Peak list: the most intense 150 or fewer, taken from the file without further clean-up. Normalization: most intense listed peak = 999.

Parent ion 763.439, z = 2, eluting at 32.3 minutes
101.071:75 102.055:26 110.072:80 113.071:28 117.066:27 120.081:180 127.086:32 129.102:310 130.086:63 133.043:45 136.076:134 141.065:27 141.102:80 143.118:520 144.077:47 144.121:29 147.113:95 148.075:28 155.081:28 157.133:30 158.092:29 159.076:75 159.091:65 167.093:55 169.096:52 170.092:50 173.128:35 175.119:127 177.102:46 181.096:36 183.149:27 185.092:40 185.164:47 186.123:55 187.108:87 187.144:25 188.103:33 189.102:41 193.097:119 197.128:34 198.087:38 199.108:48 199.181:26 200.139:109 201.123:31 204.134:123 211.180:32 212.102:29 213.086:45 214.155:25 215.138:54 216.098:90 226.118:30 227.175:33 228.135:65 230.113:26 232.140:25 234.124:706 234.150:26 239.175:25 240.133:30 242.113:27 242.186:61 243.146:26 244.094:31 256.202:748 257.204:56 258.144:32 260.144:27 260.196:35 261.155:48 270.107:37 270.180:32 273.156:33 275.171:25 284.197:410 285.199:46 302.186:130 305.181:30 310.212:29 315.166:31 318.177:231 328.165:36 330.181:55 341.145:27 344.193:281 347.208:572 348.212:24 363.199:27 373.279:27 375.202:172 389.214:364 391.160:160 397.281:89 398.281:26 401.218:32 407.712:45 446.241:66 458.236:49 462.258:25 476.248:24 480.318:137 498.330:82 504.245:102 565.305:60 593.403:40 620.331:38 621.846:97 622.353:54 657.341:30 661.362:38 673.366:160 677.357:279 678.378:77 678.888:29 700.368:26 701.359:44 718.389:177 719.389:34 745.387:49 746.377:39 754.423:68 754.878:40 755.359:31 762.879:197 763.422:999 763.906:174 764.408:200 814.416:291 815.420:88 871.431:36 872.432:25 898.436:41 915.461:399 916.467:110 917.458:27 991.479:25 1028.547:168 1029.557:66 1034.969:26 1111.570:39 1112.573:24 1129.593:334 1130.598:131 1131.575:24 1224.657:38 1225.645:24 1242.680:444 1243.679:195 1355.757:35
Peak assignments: 175.119: y1, 363.199: y3, 620.331: y6, 677.357: y7, 814.416: y8, 407.712: y8++, 915.461: y9, 458.236: y9++, 1028.547: y10, 1129.593: y11, 565.305: y11++, 1242.680: y12, 621.846: y12++, 1355.757: y13, 284.197: b2, 397.281: b3, 498.330: b4, 158.092: y1-NH3, 330.181: y7-H2O++, 898.436: y9-NH3, 1225.645: y12-NH3, 480.318: b4-H2O, 593.403: b5-H2O, 143.118: a1, 256.202: a2, 141.065: int SA-H2O, 159.076: int SA, 169.096: int VS-H2O, 187.108: int VS, 187.144: int LT-CO, 197.128: int LT-H2O, 198.087: int GSA-H2O, 199.181: int IL-CO, 215.138: int LT, 216.098: int GSA, 227.175: int IL, 240.133: int SAV-H2O, 258.144: int SAV, 315.166: int GSAV, 110.072: immonium H, 144.121: a1 iso1, 257.204: a2 iso1, 285.199: b2 iso1, 398.281: b3 iso1, 622.353: y12++ iso1, 815.420: y8 iso1, 916.467: y9 iso1, 1029.557: y10 iso1, 1130.598: y11 iso1, 1243.679: y12 iso1
Peptide call: [Carbamidomethyl]-LILTLTHGSAVSTR - leaning, 75%; or none of these - doubtful, 25%
Measured neutral mass: 1524.863 Da

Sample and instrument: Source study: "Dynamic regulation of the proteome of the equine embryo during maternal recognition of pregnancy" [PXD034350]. The sample was taken from Equus caballus. The sample: material: embryo (conceptus). Cleaved with trypsin. Acquisition: HCD on Q Exactive HF.